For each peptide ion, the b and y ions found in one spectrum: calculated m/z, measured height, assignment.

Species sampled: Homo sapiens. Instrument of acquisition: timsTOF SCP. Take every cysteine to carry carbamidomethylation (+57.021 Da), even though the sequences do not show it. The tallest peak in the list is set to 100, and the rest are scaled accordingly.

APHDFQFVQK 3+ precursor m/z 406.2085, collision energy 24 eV
(275.1714,95) y2
(374.2398,93) y3
(421.1830,71) b4
(521.3082,100) y4
(524.7642,71) y8^2+
(568.2514,47) b5
(696.3100,96) b6
(843.3784,19) b7

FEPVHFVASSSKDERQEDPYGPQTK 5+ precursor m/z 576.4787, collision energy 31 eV
(277.1183,49) b2
(395.7083,92) y7^2+
(453.2218,93) y8^2+
(473.2718,100) y4
(530.2933,74) y5
(610.2984,65) b5
(716.3488,36) b13^2+
(724.3442,84) y12^2+
(781.8577,72) y13^2+
(790.4094,34) y7
(845.9052,76) y14^2+
(889.4212,51) y15^2+
(927.4723,41) b8
(987.4713,45) b17^2+

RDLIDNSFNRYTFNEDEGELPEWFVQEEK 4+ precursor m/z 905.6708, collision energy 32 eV
(276.1554,36) y2
(405.1980,52) y3
(481.2405,91) b8^2+
(533.2566,30) y4
(596.2877,78) y9^2+
(613.3304,66) b5
(616.3126,47) b10^2+
(632.3250,52) y5
(652.8297,60) y10^2+
(748.3680,100) b12^2+
(779.3934,83) y6
(810.3831,72) y13^2+
(821.9023,62) b13^2+
(943.4450,64) b15^2+
(965.4727,48) y7
(1000.9585,61) b16^2+
(1094.5153,48) y8
(1158.5118,56) b19^2+
(1191.5681,44) y9
(1215.0538,67) b20^2+
(1304.6521,29) y10

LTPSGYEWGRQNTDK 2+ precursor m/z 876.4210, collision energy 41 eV
(363.1874,100) y3
(619.3086,92) b6
(818.4115,76) y7
(1004.4908,31) y8
(1353.6182,34) y11

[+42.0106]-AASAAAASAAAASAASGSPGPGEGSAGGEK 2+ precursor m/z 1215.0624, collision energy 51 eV
(272.1241,56) b3
(276.1554,65) y2
(333.1768,45) y3
(390.1983,65) y4
(414.1983,54) b5
(461.2354,50) y5
(485.2354,87) b6
(548.2675,7) y6
(556.2726,72) b7
(605.2889,30) y7
(643.3046,39) b8
(714.3417,51) b9
(785.3788,100) b10
(791.3530,11) y9
(856.4159,64) b11
(888.4058,31) y10
(927.4531,43) b12
(945.4272,28) y11
(1014.4850,36) b13
(1042.4800,41) y12
(1085.5222,30) b14
(1129.5120,42) y13
(1156.5593,26) b15
(1186.5334,46) y14
(1243.5913,16) b16
(1273.5656,20) y15
(1387.6448,33) b18
(1415.6398,27) y17
(1502.6718,58) y18
(1644.7460,13) y20

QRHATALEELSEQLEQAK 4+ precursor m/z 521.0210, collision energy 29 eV
(218.1499,21) y2
(333.1775,77) b6^2+
(346.2085,60) y3
(422.2259,54) b3
(454.2408,87) b8^2+
(475.2511,26) y4
(493.2630,60) b4
(518.7621,75) b9^2+
(575.3042,63) b10^2+
(588.3351,27) y5
(594.3107,42) b5
(618.8202,47) b11^2+
(665.3478,100) b6
(683.3415,45) b12^2+
(716.3937,30) y6
(778.4318,26) b7
(845.4363,56) y7
(907.4744,11) b8
(932.4683,45) y8
(1036.5171,35) b9

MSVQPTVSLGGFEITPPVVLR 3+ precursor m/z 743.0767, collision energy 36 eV
(292.2000,100) y5^2+
(318.1482,49) b3
(340.7263,64) y6^2+
(446.2068,67) b4
(583.3926,51) y5
(680.4454,93) y6
(743.3756,31) b7
(781.4930,56) y7
(830.4077,26) b8
(891.5117,29) y17^2+
(894.5771,26) y8
(943.4918,19) b9
(1000.5132,18) b10
(1023.6197,24) y9
(1057.5347,22) b11
(1204.6030,22) b12
(1333.6456,29) b13

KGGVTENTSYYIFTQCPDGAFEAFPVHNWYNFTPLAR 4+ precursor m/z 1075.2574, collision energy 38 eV
(394.2009,49) b8^2+
(456.2929,70) y4
(519.2485,85) b10^2+
(572.3038,32) b6
(657.3223,97) b12^2+
(730.8564,40) b13^2+
(781.3803,86) b14^2+
(845.4096,97) b15^2+
(925.4249,96) b16^2+
(1055.0208,100) y17^2+
(1225.0898,44) y21^2+
(1305.1051,61) y22^2+
(1369.1344,11) y23^2+

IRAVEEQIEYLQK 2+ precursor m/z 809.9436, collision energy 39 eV
(388.2554,57) y3
(551.3188,95) y4
(569.3406,81) b5
(680.3614,100) y5
(698.3832,81) b6
(793.4454,32) y6
(826.4418,48) b7
(939.5258,25) b8
(1231.6317,80) b10
(1344.7158,79) b11

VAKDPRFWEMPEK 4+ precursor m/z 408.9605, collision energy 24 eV
(276.1554,60) y2
(373.2082,79) y3
(407.7321,7) b7^2+
(410.1889,100) y6^2+
(414.2347,57) b4
(504.2487,73) y4
(565.2931,99) b9^2+
(667.3886,21) b6

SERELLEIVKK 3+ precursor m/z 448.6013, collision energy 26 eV
(275.2078,9) y2
(308.1585,44) b5^2+
(374.2762,100) y3
(487.3603,90) y4
(502.2256,51) b4
(564.3610,39) y9^2+
(615.3097,66) b5
(616.4028,33) y5
(728.3937,25) b6
(729.4869,25) y6
(857.4363,25) b7

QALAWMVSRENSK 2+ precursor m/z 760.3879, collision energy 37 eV
(313.1870,57) b3
(477.2303,75) y4
(570.3035,86) b5
(633.3315,84) y5
(720.3635,57) y6
(819.4319,100) y7
(887.4444,87) b8
(950.4724,63) y8
(1043.5455,66) b9
(1136.5518,46) y9